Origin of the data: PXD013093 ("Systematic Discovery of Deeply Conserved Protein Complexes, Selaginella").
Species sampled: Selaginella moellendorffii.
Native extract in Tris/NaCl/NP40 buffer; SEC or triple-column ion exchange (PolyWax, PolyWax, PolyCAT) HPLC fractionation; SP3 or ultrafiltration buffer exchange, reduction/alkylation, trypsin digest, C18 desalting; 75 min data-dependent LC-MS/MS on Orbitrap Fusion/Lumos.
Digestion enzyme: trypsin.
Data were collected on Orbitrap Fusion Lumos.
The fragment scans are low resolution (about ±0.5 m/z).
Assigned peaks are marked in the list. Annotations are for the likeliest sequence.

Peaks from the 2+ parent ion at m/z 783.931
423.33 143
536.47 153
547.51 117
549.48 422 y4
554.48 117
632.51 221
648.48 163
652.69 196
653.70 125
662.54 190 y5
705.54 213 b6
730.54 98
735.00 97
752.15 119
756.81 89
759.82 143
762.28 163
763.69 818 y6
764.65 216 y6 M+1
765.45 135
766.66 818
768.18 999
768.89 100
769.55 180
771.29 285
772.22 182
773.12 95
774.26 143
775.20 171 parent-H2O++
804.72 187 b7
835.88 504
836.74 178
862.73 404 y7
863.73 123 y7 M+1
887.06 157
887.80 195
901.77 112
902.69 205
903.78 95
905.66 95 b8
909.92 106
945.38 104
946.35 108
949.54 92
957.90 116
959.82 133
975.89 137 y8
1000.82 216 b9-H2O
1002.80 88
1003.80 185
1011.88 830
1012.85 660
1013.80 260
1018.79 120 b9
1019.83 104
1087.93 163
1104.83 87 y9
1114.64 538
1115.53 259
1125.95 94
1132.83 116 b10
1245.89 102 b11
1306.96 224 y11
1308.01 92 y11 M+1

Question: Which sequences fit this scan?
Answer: FLSDELVTINLFR - 99%

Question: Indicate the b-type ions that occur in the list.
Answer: b6, b7, b8, b9, b10 and b11.